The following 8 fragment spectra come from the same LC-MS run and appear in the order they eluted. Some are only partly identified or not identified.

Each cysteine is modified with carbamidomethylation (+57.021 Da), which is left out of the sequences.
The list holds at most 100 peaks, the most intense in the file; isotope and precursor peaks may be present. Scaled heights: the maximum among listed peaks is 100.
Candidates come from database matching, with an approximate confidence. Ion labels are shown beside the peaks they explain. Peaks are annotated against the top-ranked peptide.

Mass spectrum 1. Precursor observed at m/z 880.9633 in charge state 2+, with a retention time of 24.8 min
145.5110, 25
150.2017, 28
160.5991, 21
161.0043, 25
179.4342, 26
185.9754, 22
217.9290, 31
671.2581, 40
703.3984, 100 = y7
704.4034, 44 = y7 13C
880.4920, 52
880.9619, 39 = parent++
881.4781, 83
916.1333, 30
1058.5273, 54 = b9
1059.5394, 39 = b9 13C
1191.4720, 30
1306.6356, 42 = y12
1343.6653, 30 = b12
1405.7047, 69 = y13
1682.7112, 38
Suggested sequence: KQVVSCNEIPSTVTAK
Conf.: 90%
Chemical formula: C74H129N21O26S
Bonds covered: 4 of 15
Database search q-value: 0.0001

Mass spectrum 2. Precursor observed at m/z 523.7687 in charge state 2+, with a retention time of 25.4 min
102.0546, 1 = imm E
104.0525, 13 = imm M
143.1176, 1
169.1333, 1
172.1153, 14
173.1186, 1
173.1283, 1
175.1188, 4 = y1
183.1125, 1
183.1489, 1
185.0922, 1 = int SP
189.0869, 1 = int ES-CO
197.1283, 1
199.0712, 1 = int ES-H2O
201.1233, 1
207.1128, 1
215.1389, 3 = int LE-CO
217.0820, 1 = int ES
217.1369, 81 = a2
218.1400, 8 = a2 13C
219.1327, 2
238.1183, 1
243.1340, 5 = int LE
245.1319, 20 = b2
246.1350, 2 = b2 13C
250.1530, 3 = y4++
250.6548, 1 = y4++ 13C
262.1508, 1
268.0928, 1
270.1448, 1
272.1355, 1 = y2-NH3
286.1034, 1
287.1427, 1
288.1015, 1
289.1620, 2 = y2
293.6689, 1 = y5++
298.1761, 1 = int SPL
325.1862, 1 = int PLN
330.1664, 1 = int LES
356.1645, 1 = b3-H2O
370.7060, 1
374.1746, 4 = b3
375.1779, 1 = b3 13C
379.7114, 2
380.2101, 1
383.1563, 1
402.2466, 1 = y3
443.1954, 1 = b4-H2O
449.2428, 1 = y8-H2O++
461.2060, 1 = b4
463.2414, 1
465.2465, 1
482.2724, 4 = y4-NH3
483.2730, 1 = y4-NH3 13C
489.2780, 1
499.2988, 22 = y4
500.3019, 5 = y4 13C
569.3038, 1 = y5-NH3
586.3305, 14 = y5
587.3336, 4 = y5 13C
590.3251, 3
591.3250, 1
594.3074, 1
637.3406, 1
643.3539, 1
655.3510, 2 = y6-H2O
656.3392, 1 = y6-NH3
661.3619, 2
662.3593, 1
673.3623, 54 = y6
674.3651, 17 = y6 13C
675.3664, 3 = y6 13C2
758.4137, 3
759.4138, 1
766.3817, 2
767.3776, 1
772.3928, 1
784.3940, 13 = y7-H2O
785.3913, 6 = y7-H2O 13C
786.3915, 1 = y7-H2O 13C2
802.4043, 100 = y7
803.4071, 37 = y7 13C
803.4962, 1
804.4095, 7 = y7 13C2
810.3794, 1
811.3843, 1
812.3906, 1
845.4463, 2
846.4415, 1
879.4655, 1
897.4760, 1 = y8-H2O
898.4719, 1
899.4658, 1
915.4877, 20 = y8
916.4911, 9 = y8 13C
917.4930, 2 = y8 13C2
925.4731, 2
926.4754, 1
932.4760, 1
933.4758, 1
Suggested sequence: MLESSPLNR
Conf.: 99%
Chemical formula: C43H75N13O15S
Bonds covered: 8 of 8
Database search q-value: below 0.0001
Likely co-fragmented peptide: LSSPATLNSR (2+), giving b2 201.1233, y2 262.1508, y4 489.2780, y5 590.3251, y6 661.3619, y7 758.4137, y8 845.4463, y9 932.4760

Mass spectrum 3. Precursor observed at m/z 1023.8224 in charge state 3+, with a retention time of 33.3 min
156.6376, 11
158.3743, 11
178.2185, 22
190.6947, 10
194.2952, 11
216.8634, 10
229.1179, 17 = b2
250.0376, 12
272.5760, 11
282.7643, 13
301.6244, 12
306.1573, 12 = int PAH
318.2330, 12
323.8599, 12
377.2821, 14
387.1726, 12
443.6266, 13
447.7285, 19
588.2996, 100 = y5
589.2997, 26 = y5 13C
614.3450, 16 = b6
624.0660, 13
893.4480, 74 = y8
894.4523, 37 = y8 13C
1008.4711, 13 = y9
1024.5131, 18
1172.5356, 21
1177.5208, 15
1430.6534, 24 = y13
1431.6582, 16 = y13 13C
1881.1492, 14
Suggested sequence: IDGSKLTHLNYSFYGTTYDPAHPENTK
Conf.: 60%

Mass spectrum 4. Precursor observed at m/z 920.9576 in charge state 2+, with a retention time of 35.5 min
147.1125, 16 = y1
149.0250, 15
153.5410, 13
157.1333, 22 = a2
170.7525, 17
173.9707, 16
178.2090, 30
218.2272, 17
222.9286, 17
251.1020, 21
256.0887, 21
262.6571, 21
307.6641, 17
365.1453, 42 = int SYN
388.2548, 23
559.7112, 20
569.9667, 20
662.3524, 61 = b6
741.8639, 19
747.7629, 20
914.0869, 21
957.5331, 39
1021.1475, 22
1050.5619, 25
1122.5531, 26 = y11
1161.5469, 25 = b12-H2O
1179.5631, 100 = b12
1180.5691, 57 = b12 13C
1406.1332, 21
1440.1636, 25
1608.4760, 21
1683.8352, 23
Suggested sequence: AISYNIGGTTNSPVDGFK
Conf.: 60%

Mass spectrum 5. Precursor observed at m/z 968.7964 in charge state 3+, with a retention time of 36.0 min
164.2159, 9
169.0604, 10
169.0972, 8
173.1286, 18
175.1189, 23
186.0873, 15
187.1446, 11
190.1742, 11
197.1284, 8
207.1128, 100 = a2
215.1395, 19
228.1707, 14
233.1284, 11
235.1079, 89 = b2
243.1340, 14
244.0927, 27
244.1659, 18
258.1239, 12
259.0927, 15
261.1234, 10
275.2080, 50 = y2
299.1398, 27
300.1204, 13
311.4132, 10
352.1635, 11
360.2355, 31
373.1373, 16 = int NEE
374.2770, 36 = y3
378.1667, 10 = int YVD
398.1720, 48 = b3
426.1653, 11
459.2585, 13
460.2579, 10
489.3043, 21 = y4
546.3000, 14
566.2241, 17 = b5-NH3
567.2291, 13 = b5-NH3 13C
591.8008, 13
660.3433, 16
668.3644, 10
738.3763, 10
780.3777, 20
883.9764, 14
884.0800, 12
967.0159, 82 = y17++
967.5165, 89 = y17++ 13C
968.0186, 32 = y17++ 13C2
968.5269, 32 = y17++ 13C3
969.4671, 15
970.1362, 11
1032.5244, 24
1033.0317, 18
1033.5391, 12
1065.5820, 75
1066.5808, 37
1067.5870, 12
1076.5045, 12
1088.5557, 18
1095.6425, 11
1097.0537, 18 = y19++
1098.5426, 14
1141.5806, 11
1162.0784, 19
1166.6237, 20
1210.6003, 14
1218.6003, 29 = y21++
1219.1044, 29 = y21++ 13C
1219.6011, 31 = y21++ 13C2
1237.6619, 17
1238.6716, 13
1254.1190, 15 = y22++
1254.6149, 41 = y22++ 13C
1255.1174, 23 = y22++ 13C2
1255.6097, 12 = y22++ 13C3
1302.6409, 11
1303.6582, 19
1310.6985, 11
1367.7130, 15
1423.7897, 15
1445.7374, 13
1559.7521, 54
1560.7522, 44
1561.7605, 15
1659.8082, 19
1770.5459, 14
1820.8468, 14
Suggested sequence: AYYANEEMPAGLGDRCELLYVDVKK
Conf.: 90%
Chemical formula: C128H198N32O41S2
Bonds covered: 8 of 24
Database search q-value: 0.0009

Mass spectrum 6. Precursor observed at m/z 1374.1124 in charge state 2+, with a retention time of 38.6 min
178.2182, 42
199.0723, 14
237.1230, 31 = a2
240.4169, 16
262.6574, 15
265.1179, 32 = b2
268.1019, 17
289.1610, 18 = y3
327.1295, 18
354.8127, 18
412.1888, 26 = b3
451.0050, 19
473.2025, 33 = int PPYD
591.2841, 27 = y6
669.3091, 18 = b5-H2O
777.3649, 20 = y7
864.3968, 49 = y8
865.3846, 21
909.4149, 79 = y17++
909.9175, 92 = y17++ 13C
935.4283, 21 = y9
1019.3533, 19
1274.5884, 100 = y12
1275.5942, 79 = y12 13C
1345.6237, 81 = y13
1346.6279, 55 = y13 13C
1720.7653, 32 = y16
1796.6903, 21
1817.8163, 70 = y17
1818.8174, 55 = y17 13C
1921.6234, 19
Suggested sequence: TYFFQNEPPYDAPNQASWSSQGGR
Conf.: 90%
Chemical formula: C123H167N33O40
Bonds covered: 11 of 23
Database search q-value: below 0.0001

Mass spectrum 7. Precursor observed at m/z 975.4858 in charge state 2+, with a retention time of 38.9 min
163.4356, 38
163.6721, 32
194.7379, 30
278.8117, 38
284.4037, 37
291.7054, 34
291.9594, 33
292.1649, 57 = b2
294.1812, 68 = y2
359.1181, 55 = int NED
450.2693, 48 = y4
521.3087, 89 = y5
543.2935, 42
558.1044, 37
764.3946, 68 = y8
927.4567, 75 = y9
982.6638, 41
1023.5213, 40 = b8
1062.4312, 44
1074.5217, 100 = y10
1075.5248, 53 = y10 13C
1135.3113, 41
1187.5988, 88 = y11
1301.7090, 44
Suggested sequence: YKNEDLIFYAGDAGVFK
Conf.: 99%
Chemical formula: C92H132N20O27
Bonds covered: 8 of 16
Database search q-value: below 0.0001

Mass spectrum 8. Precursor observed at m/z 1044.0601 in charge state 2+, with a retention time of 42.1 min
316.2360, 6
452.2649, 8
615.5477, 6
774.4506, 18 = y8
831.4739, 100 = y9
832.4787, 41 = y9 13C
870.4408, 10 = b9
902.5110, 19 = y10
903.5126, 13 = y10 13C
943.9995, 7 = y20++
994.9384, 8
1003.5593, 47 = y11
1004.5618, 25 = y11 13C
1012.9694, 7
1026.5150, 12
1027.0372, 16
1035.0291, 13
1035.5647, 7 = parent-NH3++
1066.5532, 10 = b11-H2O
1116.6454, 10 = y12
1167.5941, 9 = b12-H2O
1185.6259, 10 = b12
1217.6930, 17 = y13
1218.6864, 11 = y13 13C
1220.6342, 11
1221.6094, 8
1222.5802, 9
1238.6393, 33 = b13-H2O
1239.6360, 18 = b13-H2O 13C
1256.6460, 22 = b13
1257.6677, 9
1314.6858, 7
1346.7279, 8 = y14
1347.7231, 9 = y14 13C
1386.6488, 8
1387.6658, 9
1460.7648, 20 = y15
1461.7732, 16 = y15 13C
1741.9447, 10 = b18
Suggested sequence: TVAANAVNETLTAGPFALAAGK
Conf.: 90%
Chemical formula: C92H151N25O30
Bonds covered: 10 of 21
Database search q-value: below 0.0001

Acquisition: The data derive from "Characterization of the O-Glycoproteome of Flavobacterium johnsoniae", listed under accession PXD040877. Source organism: Flavobacterium johnsoniae UW101. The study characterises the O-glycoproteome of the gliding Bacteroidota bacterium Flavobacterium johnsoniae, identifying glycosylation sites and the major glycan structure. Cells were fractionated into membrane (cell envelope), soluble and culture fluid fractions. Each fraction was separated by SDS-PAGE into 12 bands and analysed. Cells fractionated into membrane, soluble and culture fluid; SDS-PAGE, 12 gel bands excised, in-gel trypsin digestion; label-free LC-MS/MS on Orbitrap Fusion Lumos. Sample conditions: strain: UW101; extract: SDS-PAGE gel bands, trypsin digest. The protease here was trypsin. Data were collected on Orbitrap Fusion Lumos.